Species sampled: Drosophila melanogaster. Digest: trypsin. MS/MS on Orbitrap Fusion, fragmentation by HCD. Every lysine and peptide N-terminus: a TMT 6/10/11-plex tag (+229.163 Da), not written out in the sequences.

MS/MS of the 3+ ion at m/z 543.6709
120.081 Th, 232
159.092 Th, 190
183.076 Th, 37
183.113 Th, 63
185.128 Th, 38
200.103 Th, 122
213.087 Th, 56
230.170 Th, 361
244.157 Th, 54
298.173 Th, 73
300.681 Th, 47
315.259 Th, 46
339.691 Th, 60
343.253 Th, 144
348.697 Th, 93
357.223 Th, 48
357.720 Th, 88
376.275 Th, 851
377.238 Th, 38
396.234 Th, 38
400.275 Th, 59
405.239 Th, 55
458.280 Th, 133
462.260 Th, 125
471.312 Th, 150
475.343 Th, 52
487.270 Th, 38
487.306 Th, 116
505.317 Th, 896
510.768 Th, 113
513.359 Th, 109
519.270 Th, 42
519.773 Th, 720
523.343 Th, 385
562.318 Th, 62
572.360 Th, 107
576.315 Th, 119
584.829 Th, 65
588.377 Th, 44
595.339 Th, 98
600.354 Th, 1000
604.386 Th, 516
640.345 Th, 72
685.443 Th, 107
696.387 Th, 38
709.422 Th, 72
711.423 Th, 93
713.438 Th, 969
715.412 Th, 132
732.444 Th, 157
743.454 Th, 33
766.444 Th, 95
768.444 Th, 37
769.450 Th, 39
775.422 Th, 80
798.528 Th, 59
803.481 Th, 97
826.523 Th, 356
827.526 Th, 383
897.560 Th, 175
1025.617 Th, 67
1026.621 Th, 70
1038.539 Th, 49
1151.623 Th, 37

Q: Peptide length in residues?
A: Number of residues: 10.

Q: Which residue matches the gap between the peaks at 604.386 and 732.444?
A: The separation is 128.058, consistent with glutamine (Q) at residue mass 128.059.

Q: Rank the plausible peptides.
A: LQELLAQVEK
Probability correct: 99%

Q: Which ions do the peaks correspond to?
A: {"internal-LA": 185.128, "internal-AQ": 200.103, "cleaved tag": 230.170, "y2-18^2": 244.157, "a1": 315.259, "b1": 343.253, "y4-18^2": 357.720, "y1": 376.275, "b2": 471.312, "y2-18": 487.306, "y2": 505.317, "a3": 572.360, "b3": 600.354, "y3": 604.386, "a4": 685.443, "b4": 713.438, "y4-17": 715.412, "y4": 732.444, "a5": 798.528, "y5": 803.481, "b5": 826.523, "b6": 897.560, "b7": 1025.617, "b7+i": 1026.621}

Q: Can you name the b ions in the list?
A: b1, b2, b3, b4, b5, b6 and b7.